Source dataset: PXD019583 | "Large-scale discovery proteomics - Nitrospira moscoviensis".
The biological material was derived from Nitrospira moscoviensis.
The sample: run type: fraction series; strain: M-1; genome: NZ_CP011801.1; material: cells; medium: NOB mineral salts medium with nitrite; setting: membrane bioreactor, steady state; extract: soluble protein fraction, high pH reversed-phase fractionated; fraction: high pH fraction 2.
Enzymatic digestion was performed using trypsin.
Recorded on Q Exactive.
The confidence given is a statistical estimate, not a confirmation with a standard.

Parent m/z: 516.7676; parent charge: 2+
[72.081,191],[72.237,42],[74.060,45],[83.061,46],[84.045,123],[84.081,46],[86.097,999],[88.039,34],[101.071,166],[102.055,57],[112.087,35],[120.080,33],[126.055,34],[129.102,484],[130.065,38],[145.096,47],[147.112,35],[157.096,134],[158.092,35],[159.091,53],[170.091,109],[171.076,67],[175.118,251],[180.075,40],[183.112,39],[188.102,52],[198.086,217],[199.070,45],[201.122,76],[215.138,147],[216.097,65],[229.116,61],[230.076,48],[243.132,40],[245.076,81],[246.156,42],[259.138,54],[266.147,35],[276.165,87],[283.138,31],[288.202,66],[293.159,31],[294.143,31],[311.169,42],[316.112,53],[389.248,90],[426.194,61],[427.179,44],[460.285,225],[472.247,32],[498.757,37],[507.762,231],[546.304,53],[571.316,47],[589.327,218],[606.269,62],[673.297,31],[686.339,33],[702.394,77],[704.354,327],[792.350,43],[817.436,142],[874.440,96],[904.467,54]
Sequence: QSIDEALTR - confident
Mods: none
Formula: C42H73N13O17
Intensity explained: 66%
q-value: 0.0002
Protein match: DnaK suppressor protein (Modular protein) (dksA, A0A0K2G9N8)
Order not fixed by the main ion series: none
Matched peaks:
[72.081,191] "n/a",[72.237,42] "n/a",[74.060,45] "imm(T)",[83.061,46] "n/a",[84.045,123] "imm(E-H2O)",[84.081,46] "n/a",[86.097,999] "imm(L/I)",[88.039,34] "imm(D)",[101.071,166] "a1",[102.055,57] "imm(E)",[112.087,35] "imm(R-NH3)",[120.080,33] "n/a",[126.055,34] "n/a",[129.102,484] "n/a",[130.065,38] "n/a",[145.096,47] "n/a",[147.112,35] "n/a",[157.096,134] "n/a",[158.092,35] "y1-NH3",[159.091,53] "n/a",[170.091,109] "n/a",[171.076,67] "n/a",[175.118,251] "y1",[180.075,40] "n/a",[183.112,39] "internal-SI-H2O",[188.102,52] "a2",[198.086,217] "b2-H2O",[199.070,45] "b2-NH3",[201.122,76] "internal-SI",[215.138,147] "internal-LT",[216.097,65] "b2",[229.116,61] "internal-ID",[230.076,48] "n/a",[243.132,40] "n/a",[245.076,81] "internal-DE",[246.156,42] "n/a",[259.138,54] "y2-NH3",[266.147,35] "n/a",[276.165,87] "y2",[283.138,31] "n/a",[288.202,66] "n/a",[293.159,31] "n/a",[294.143,31] "n/a",[311.169,42] "b3-H2O",[316.112,53] "internal-DEA",[389.248,90] "y3",[426.194,61] "b4-H2O",[427.179,44] "b4-NH3",[460.285,225] "y4",[472.247,32] "n/a",[498.757,37] "n/a",[507.762,231] "parent-H2O 2+",[546.304,53] "n/a",[571.316,47] "y5-H2O",[589.327,218] "y5",[606.269,62] "n/a",[673.297,31] "n/a",[686.339,33] "y6-H2O",[702.394,77] "n/a",[704.354,327] "y6",[792.350,43] "n/a",[817.436,142] "y7",[874.440,96] "n/a",[904.467,54] "y8"